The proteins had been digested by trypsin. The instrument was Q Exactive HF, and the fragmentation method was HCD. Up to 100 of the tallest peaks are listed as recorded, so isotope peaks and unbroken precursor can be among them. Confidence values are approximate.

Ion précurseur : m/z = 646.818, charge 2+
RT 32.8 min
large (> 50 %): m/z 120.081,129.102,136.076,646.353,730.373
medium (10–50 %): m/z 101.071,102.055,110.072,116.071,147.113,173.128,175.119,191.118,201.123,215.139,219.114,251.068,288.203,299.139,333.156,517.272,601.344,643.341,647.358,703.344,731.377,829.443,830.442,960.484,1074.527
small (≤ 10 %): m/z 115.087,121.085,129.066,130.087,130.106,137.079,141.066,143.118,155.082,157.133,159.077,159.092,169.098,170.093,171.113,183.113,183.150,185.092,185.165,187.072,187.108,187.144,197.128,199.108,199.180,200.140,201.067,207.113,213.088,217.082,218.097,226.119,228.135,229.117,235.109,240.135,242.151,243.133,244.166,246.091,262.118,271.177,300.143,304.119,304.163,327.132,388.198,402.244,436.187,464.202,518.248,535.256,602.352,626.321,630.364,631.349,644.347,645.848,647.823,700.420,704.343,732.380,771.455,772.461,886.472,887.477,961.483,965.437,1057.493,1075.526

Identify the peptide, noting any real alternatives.
1. AFNMVSPEELR, 99%

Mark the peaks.
175.12 y1; 288.20 y2; 643.34 y5; 730.37 y6; 829.44 y7; 960.48 y8; 1074.53 y9; 219.11 b2; 333.16 b3; 464.20 b4; 271.18 y2-NH3; 626.32 y5-NH3; 1057.49 y9-NH3; 191.12 a2; 102.06 E immonium; 120.08 F immonium; 121.09 F immonium M+1; 644.35 y5 M+1; 731.38 y6 M+1; 732.38 y6 M+2; 830.44 y7 M+1; 961.48 y8 M+1; 1075.53 y9 M+1

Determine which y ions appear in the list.
y1, y2, y5, y6, y7, y8 and y9.

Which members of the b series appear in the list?
b2, b3 and b4.

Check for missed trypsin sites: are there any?
None were missed.